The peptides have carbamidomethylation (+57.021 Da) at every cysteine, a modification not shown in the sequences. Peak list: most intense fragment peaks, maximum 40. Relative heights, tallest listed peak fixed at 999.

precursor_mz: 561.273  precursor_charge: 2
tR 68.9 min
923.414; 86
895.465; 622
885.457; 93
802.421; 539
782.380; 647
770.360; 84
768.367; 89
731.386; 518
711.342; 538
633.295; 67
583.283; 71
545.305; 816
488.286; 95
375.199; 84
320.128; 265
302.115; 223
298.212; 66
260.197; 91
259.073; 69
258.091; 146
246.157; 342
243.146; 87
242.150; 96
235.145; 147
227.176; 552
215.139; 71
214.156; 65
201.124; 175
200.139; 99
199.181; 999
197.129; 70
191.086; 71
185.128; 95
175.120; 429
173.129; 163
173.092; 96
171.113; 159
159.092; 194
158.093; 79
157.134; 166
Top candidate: ATM(+15.99)AWGLEAR
Estimated probability: 0.99
Modified residues: oxidation on M3
Molecular formula: C48H76N14O15S
Cleavages seen: 8 of 9
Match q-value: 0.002
Stretches of unproven order: A1-T2
Assigned peaks:
- 175.120: y1
- 246.157: y2
- 375.199: y3
- 488.286: y4
- 545.305: y5
- 731.386: y6
- 802.421: y7
- 173.092: b2
- 320.128: b3
- 158.093: y1-NH3
- 885.457: y8-CH4SO
- 302.115: b3-H2O
- 159.092: imm(W)

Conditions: Digestion of the proteins employed trypsin. For these measurements the instrument was Q Exactive and fragmentation was done by HCD.